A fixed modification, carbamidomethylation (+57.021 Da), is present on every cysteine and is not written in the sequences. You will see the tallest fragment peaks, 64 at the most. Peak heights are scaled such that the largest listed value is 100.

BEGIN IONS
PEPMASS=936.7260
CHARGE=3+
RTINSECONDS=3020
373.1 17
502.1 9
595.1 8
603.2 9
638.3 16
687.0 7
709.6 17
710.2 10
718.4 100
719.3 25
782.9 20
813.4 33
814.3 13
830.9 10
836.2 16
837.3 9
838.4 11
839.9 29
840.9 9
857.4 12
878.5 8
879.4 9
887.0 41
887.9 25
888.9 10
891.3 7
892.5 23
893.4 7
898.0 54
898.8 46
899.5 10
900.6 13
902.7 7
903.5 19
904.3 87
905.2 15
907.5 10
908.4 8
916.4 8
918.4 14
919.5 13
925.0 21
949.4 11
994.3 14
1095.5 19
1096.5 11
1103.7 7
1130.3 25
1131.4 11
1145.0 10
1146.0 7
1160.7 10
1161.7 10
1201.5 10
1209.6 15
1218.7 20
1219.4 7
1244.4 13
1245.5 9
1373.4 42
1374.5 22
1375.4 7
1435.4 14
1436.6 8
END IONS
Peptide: ITNHEDGS[Phospho]PVNEPNETT[Phospho]PLTEPEK - 90%; ITNHEDGS[Phospho]PVNEPNET[Phospho]TPLTEPEK - 5%
Positional isomers that this scan does not fully resolve.
Formula: C111H176N30O51P2; Precursor mass error: -0.5 ppm; Protein: Neural cell adhesion molecule 2 (Ncam2, O35136); Residues: 779-802; Organism: Mus musculus; Stretches of unproven order: I1-E5, G7-V10, P13-E15, P18-L19, P22-K24
Peak assignments (best match): 718.4 [y12++], 904.3 [precursor-H3PO4+++], 1373.4 [b12], 813.4 [y7], 839.9 [y14++], 1130.3 [b10], 1374.5 [b12 M+1], 782.9 [y13++], 1218.7 [b21++], 1095.5 [y9], 373.1 [y3], 836.2 [b8-H3PO4], 638.3 [b12-H3PO4++], 1209.6 [b21-H2O++], 1435.4 [y12], 994.3 [y8], 814.3 [y7 M+1], 1244.4 [b11], 857.4 [b15++], 949.4 [b17-H3PO4++], 1131.4 [b10 M+1], 1096.5 [y9 M+1], 1145.0 [b20-H2O++], 710.2 [b6], 830.9 [y14-H2O++], 603.2 [y5], 502.1 [y4], 837.3 [b8-H3PO4 M+1], 1245.5 [b11 M+1], 595.1 [b5], 1436.6 [y12 M+1], 1103.7 [b19++]

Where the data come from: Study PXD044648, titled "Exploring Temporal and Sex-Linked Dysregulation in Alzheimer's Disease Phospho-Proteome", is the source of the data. This sample is of Mus musculus origin. Recorded for this sample: material: hippocampus; time: 9 months of age; extract: TiO2-enriched phosphopeptides. Peptides were generated by digestion with trypsin. Mass spectrometer LTQ Orbitrap Elite, fragmentation CID. MS2 resolution: low (0.5 m/z tolerance).